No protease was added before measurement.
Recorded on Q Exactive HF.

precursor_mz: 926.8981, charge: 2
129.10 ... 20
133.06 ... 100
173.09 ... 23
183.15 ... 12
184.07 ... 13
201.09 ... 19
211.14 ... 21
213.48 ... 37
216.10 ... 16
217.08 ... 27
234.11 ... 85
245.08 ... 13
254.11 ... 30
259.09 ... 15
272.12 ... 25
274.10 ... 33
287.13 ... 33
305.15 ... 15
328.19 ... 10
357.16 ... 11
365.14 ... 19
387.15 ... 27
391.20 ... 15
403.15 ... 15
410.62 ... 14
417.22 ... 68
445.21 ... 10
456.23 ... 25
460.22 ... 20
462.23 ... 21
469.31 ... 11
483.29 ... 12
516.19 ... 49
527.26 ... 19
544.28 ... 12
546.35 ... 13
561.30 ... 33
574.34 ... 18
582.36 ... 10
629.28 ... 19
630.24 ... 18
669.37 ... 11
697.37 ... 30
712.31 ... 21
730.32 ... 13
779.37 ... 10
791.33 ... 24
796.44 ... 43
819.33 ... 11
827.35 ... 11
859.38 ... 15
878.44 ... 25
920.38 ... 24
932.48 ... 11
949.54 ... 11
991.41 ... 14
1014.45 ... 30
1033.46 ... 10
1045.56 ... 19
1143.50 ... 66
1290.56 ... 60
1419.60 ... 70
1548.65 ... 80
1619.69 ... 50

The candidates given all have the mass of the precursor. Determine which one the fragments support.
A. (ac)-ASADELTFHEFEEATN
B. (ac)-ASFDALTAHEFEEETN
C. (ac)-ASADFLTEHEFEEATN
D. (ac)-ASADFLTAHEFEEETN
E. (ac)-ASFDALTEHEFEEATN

Option A: (ac)-ASADELTFHEFEEATN. Matched b and y ions stand at 16 for A, 4 for B, 13 for C, 7 for D and 10 for E.

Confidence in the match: 0.99
Fragment matches:
y1 133.06
a2 173.09
b2 201.09
y2-H2O 216.10
y2-NH3 217.08
y2 234.11
internal-DE 245.08
b3-H2O 254.11
internal-EE 259.09
b3 272.12
internal-SAD 274.10
y3-H2O 287.13
y3 305.15
b4 387.15
internal-SADE 403.15
b5 516.19
b6 629.28
b7-H2O 712.31
b7 730.32
y13(2+) 791.33
b8-H2O 859.38
b9 1014.45
b10 1143.50
b11 1290.56
b12 1419.60
b13 1548.65
b14 1619.69